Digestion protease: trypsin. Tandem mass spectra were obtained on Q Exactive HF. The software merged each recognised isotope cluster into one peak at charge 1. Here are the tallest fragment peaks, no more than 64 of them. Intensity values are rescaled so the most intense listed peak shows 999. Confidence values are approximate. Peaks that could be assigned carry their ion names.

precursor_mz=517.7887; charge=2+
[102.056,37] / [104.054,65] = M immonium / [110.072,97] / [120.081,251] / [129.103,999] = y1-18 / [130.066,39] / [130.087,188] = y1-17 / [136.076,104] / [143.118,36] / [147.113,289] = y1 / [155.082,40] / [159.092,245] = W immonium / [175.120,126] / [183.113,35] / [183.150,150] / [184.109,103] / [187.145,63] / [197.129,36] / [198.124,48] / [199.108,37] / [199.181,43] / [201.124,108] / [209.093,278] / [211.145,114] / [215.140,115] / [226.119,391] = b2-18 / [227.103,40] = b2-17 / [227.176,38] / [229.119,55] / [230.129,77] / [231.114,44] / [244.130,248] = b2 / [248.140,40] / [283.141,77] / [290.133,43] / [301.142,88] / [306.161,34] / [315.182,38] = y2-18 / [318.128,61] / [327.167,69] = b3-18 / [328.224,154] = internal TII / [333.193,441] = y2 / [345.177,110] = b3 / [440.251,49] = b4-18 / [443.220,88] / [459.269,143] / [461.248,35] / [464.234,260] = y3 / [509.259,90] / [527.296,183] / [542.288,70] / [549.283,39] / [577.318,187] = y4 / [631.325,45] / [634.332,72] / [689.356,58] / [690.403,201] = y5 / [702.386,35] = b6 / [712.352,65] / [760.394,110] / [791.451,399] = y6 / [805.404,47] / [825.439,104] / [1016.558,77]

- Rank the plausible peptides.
  DKTIIMWK (0.99)

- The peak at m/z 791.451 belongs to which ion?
  You are looking at y6 at m/z 791.451, which corresponds to the last 6 residues (TIIMWK), charge 1+.

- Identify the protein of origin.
  Small ribosomal subunit protein RACK1 (Rack1, P68040), residues 37 to 44.

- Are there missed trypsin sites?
  Missed cleavages: 1; C-terminal to K2.

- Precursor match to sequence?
  Computed m/z 517.7888, giving -0.2 ppm error.